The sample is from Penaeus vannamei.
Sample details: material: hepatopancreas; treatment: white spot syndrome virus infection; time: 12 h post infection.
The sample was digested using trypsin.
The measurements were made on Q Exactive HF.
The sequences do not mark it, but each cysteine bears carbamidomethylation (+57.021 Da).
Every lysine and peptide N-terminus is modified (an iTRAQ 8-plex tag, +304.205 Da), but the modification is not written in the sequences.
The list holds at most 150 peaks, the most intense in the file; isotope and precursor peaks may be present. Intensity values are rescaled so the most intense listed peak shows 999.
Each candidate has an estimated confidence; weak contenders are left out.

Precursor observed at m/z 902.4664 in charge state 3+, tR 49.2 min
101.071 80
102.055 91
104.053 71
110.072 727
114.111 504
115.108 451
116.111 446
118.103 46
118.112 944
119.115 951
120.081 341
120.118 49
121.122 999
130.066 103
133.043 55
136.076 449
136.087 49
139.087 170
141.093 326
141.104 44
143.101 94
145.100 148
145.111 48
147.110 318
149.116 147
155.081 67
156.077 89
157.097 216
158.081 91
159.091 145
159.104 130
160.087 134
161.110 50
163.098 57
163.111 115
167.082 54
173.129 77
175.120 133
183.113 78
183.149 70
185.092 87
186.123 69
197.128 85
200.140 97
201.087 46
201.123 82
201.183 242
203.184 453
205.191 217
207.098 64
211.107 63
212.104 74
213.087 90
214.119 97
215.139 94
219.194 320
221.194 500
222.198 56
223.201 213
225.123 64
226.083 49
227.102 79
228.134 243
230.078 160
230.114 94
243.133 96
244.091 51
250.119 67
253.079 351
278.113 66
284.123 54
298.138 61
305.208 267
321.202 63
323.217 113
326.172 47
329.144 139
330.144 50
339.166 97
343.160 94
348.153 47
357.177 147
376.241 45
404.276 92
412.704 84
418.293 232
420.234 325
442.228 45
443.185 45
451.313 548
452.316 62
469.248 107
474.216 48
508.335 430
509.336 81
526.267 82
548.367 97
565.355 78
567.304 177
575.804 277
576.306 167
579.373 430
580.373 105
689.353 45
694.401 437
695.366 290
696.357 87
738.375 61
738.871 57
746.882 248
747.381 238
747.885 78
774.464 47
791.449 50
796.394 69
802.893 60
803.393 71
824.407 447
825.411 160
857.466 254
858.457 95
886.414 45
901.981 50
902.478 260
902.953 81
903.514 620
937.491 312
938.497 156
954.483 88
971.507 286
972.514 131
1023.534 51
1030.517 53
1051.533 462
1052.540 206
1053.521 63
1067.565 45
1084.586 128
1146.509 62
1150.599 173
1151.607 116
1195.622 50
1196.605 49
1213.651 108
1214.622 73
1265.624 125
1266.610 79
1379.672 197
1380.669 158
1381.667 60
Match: DFQELNVDNIELNYDAGK (confidence 0.99)
PTMs: only the fixed ones | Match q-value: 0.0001 | Protein: Fibronectin type-III domain-containing protein (C7M84_009145, A0A3R7PHX2) | Species: Penaeus vannamei | Order not shown by the fragments: I10-E11
Peak assignments: 101.07 = immonium Q, 102.06 = immonium E, 114.11 = tag reporter, 115.11 = tag reporter, 116.11 = tag reporter, 118.10 = tag reporter, 118.11 = tag reporter, 119.12 = tag reporter, 120.12 = tag reporter, 121.12 = tag reporter, 136.08 = immonium Y, 244.09 = internal-DAG, 329.14 = internal-NVD, 330.14 = internal-NVD M+1, 339.17 = internal-ELN-H2O, 343.16 = internal-DNI, 357.18 = internal-ELN, 420.23 = b_1, 442.23 = internal-LNVD, 443.19 = internal-NVDN, 451.31 = y_1, 452.32 = y_1 M+1, 508.34 = y_2, 509.34 = y_2 M+1, 567.30 = b_2, 579.37 = y_3, 580.37 = y_3 M+1, 694.40 = y_4, 695.37 = b_3, 824.41 = b_4, 825.41 = b_4 M+1, 857.47 = y_5, 937.49 = b_5, 938.50 = b_5 M+1, 954.48 = y_6-NH3, 971.51 = y_6, 972.51 = y_6 M+1, 1023.53 = a_6, 1051.53 = b_6, 1052.54 = b_6 M+1, 1067.57 = y_7-NH3, 1084.59 = y_7, 1150.60 = b_7, 1151.61 = b_7 M+1, 1195.62 = y_8-H2O, 1196.61 = y_8-NH3, 1265.62 = b_8, 1379.67 = b_9, 1380.67 = b_9 M+1, 1381.67 = b_9 M+2